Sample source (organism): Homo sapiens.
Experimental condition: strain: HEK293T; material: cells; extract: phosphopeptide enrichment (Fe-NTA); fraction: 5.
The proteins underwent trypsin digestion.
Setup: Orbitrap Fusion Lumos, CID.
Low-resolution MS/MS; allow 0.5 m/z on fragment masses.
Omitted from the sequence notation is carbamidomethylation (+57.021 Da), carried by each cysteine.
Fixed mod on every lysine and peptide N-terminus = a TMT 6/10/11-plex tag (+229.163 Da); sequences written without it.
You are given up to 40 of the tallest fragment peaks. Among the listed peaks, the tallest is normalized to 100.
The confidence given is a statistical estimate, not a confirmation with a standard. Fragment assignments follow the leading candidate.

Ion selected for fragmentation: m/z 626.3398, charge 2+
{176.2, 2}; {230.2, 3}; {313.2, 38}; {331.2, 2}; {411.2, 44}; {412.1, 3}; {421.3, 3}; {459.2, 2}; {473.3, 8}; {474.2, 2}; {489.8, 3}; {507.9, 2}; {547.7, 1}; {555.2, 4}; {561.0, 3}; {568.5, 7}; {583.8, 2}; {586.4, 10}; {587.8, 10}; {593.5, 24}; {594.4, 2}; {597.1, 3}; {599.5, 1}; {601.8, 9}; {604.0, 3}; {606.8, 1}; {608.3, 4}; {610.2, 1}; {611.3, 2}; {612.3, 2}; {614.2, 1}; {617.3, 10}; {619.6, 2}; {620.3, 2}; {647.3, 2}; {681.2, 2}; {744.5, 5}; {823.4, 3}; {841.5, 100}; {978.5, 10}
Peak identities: b1 = 411.2, b1 isotope = 412.1, y6++ = 421.3, y2 = 473.3, y2 isotope = 474.2, precursor-H2O++ = 617.3, b5-H3PO4 = 681.2, y5 = 744.5, y6-H2O = 823.4, y6 = 841.5
Proposed sequence: T[Phospho]PPSSPK 98%
Calculated mass: 1250.6677 Da
Intensity explained: 53%
Bond coverage: 3 of 6
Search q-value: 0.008
Neutral mass: 1250.665 Da
Residues whose order the peaks leave open: P3-S5, P6-K7